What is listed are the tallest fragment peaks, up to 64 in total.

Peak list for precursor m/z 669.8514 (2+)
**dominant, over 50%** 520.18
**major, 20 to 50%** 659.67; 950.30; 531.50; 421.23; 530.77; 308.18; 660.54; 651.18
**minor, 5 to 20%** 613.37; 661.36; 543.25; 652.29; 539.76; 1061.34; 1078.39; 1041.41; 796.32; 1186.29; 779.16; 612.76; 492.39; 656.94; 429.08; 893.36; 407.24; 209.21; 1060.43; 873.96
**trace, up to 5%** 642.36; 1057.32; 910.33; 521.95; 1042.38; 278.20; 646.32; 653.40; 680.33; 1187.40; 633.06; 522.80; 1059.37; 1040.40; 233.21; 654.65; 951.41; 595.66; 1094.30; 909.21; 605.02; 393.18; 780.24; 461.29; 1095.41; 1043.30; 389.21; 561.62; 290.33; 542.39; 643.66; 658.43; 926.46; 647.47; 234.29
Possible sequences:
1) IFQGNVHNFEK[Label:13C(6)] 0.99
Monoisotopic mass: 1337.6824 Da | Precursor error: +4.4 ppm | Cleavages seen: 8 of 10 | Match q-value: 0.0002 | Organism: Mus musculus | Order not fixed by the main ion series: G4-V6
Peak identities: y4 = 543.25, y5 = 680.33, y8 = 950.30, y9 = 1078.39, y9²⁺ = 539.76, y10²⁺ = 613.37, b3 = 389.21, b7 = 796.32, b8 = 910.33, b9 = 1057.32, b10 = 1186.29, y9-H2O = 1060.43, y9-NH3 = 1061.34, y9-H2O²⁺ = 530.77, b9-NH3 = 1040.40, b9-H2O²⁺ = 520.18, y6 or b7-NH3 = 779.16, y8 M+1 = 951.41, b10 M+1 = 1187.40

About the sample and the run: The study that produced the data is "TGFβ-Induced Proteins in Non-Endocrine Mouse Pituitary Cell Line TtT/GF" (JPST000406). The material is from Mus musculus. Recorded for this sample: strain: TtT/GF; material: cultured cells; silac mix: vehicle (light) and SB431542 TGFβ receptor I inhibitor (heavy); fraction: fraction 15. Protein digestion was performed with trypsin. These spectra were measured on LTQ Orbitrap. Fragment tolerance: 0.5 m/z.